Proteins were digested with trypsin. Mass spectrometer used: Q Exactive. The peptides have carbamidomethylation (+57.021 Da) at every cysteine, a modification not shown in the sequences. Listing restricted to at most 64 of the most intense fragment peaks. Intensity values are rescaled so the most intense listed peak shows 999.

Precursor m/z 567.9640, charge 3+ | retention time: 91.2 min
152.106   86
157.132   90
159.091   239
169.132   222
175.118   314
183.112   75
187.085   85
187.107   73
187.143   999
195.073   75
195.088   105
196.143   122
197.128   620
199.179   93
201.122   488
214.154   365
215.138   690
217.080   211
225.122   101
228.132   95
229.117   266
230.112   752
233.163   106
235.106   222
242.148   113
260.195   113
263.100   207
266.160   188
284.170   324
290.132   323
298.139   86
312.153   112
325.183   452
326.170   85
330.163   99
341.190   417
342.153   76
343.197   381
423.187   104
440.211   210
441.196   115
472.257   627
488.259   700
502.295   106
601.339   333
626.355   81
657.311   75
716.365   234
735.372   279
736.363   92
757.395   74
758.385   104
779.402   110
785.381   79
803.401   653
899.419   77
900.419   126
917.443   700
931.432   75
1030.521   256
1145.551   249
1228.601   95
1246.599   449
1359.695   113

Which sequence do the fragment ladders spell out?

Charge 3+ and m/z 567.9640 put the neutral mass of the precursor at 1700.870 Da.

In the y series, reading runs from the C-terminus and begins at water plus a proton (19.018):
y2 284.170: +265.152 = possibly H + K (order not shown)
y3 341.190: +57.020 = G
y4 488.259: +147.069 = F
y5 601.339: +113.080 = L/I
y6 716.365: +115.026 = D
y7 803.401: +87.036 = S
y8 917.443: +114.042 = N
y9 1030.521: +113.078 = L/I
y10 1145.551: +115.030 = D
y11 1246.599: +101.048 = T
y12 1359.695: +113.096 = L/I
How far from the last y ion to MH+? 342.18 = possibly R + W (order not shown)

Here is the b series, read from the N-terminus and starting from a proton (1.007):
b2 215.138: +214.131 = possibly L/I + T (order not shown)
b3 343.197: +128.059 = Q

Sequence with mass gaps: (214.131 Da)QLTDLNSDLFG(265.152 Da). Mass does not tell L from I, so L stands for either.

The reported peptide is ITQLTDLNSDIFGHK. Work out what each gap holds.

214.131: IT, 214.132 by calculation
265.152: HK, 265.154 by calculation
The whole peptide comes to 1700.873 Da, against 1700.870 measured.

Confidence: 99%
Peak labels: a2 at 187.143, int. TQ at 230.112, y8 at 917.443, y4 at 488.259, b2 at 215.138, y7 at 803.401, b2-H2O at 197.128, int. DL-CO at 201.122, b3-H2O at 325.183, y11 at 1246.599, y3 at 341.190, b3 at 343.197, int. QL-CO at 214.154, y5 at 601.339, y2 at 284.170, y13-H2O^2+ at 735.372, int. DL at 229.117, y9 at 1030.521, y10 at 1145.551, y6 at 716.365, int. TD at 217.080, y2-H2O at 266.160, y8-NH3 at 900.419, y12 at 1359.695, int. QL at 242.148, int. LTD-H2O at 312.153, int. GH at 195.088, int. LTD at 330.163, y11-H2O at 1228.601, int. LN at 228.132, b3-NH3 at 326.170, y7-H2O at 785.381, int. FGH at 342.153